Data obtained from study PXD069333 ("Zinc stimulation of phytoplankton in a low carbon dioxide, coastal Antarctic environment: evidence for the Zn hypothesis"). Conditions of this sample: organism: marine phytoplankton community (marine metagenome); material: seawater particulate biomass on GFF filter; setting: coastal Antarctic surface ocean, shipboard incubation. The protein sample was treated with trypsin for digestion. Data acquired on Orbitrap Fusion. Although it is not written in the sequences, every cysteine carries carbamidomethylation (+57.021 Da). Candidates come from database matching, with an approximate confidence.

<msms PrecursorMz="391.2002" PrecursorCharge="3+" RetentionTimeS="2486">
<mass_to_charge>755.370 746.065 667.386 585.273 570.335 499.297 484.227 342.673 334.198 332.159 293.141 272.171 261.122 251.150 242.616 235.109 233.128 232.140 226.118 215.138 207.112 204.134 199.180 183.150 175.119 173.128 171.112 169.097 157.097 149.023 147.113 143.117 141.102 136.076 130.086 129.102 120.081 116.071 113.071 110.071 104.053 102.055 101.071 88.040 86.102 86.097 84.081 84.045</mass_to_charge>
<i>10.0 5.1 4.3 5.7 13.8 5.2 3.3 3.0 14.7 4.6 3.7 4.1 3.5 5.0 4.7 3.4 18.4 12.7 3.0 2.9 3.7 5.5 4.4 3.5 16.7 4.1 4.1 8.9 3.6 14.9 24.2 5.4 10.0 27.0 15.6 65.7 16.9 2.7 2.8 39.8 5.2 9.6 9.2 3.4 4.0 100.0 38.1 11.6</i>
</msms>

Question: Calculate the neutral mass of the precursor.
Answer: 1170.579 Da, found by subtracting 1.00728 from the m/z and multiplying the difference by 3.

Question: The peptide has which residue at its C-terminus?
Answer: Arginine, symbol R.

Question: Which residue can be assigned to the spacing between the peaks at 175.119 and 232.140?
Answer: Gap 57.021: glycine (G), residue mass 57.021.

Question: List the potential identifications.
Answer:
* GVPYAVTHDGR - near certain, 99%

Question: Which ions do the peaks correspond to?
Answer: 175.12 (y1 +R), 232.14 (y2 +G), 484.23 (y4 +HD), 242.62 (y4^2), 585.27 (y5 +T), 293.14 (y5^2), 342.67 (y6^2 +V), 755.37 (y7 +A), 157.10 (b2 +GV), 129.10 (a2), 332.16 (int(PYA)), 88.04 (imm(D)), 110.07 (imm(H)), 136.08 (imm(Y))

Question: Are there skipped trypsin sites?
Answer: The peptide contains none.

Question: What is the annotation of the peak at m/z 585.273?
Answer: The peak at m/z 585.273 is assigned to y5, which represents the last 5 residues (THDGR), charge 1+.

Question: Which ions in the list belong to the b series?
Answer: b2.